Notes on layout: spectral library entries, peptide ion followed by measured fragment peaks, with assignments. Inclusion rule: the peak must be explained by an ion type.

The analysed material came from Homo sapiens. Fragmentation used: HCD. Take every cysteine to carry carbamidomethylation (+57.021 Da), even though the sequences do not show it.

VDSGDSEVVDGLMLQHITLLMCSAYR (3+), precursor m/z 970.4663
215.102 / 51.9 [b2]
260.087 / 22.8 [internal DSG]
302.133 / 8.5 [b3]
316.150 / 7.9 [internal SEV]
375.115 / 9.0 [internal DSGD]
474.180 / 15.1 [b5]
656.287 / 24.5 [y5]
672.247 / 19.8 [b7-H2O]
690.256 / 29.7 [b7]
771.311 / 16.5 [b8-H2O]
787.327 / 26.7 [y6]
789.324 / 25.6 [b8]
868.935 / 25.8 [y14^2+]
900.409 / 32.7 [y7]
953.987 / 59.5 [y16^2+]
1011.500 / 66.5 [y17^2+]
1053.036 / 7.9 [b20-H2O^2+]
1061.038 / 100.0 [y18^2+]
1110.586 / 61.1 [y19^2+]
1114.535 / 86.8 [y9]
1175.083 / 19.2 [y20^2+]
1218.608 / 23.6 [y21^2+]
1219.109 / 43.5 [y21^2+ isotope]
1227.622 / 54.6 [y10]
1304.635 / 19.2 [y23^2+]
1348.160 / 26.6 [y24^2+]
1364.686 / 63.0 [y11]
1405.686 / 10.9 [y25^2+]
1492.741 / 38.0 [y12]
1605.805 / 16.9 [y13]
1736.868 / 18.4 [y14]
Conf.: secure

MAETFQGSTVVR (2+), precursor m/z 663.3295
101.072 / 31.7 [Q immonium]
102.055 / 15.0 [E immonium]
104.054 / 31.2 [M immonium]
120.082 / 55.4 [F immonium]
175.091 / 69.5 [a2]
175.120 / 98.9 [y1]
203.085 / 61.2 [b2]
332.129 / 30.3 [b3]
561.334 / 9.4 [y5]
618.359 / 100.0 [y6]
729.392 / 9.5 [y7-NH3]
746.418 / 83.9 [y7]
893.487 / 79.6 [y8]
994.534 / 68.9 [y9]
1123.578 / 53.9 [y10]
1194.613 / 19.7 [y11]
Conf.: secure

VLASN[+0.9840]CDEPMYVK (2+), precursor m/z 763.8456
102.055 / 8.3 [E immonium]
129.102 / 11.4 [y1-H2O]
130.086 / 9.9 [y1-NH3]
136.075 / 11.8 [Y immonium]
147.113 / 24.3 [y1]
157.133 / 3.4 [internal LA-CO]
159.076 / 8.9 [internal AS]
185.128 / 7.7 [internal LA]
185.165 / 94.1 [a2]
213.160 / 100.0 [b2]
227.102 / 3.6 [internal EP]
246.181 / 9.5 [y2]
248.069 / 3.6 [internal N[+0.9840]C-CO]
276.065 / 3.7 [internal N[+0.9840]C]
284.196 / 17.1 [b3]
371.231 / 3.1 [b4]
392.164 / 9.8 [internal PMY]
409.243 / 10.4 [y3]
578.736 / 4.6 [y9^2+]
622.252 / 9.6 [y10^2+]
637.339 / 38.6 [y5]
649.267 / 3.3 [y11-NH3^2+]
657.765 / 4.3 [y11^2+]
748.361 / 7.8 [y6-H2O]
755.335 / 4.0 [prec-NH3^2+]
766.385 / 14.6 [y6]
881.409 / 21.2 [y7]
1041.424 / 9.5 [y8]
1042.432 / 11.2 [y8 isotope]
1156.451 / 20.8 [y9]
1243.502 / 26.5 [y10]
1314.532 / 27.0 [y11]
Conf.: secure

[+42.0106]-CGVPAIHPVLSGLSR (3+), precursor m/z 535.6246
110.071 / 40.1 [H immonium]
133.043 / 4.3 [C(cam) immonium]
141.103 / 3.1 [internal PA-CO]
169.097 / 19.2 [internal PA]
169.134 / 4.5 [internal VP-CO]
175.054 / 12.2 [a1]
197.130 / 3.8 [internal VP]
201.124 / 3.6 [internal LS]
223.157 / 3.5 [internal IH-CO]
232.076 / 4.3 [a2]
242.060 / 24.6 [b2-H2O]
251.152 / 3.9 [internal IH]
260.070 / 35.0 [b2]
282.182 / 11.0 [internal PAI]
331.144 / 38.1 [a3]
341.130 / 3.6 [b3-H2O]
359.139 / 13.1 [b3]
375.237 / 3.4 [y3]
414.751 / 11.5 [y8^2+]
416.250 / 6.3 [y12^3+]
419.240 / 22.3 [internal PAIH]
474.279 / 7.2 [y9-H2O^2+]
483.282 / 22.0 [y9^2+]
519.288 / 11.9 [y5]
527.230 / 5.0 [b5]
575.342 / 6.2 [y11^2+]
614.866 / 3.4 [y12-H2O^2+]
615.367 / 5.1 [y12-H2O^2+ isotope]
623.867 / 79.7 [y12^2+]
632.375 / 16.2 [y6]
673.409 / 4.2 [y13^2+]
673.912 / 4.7 [y13^2+ isotope]
701.916 / 3.4 [y14^2+]
702.424 / 4.9 [y14^2+ isotope]
731.438 / 8.0 [y7]
828.494 / 100.0 [y8]
965.550 / 15.6 [y9]
Conf.: secure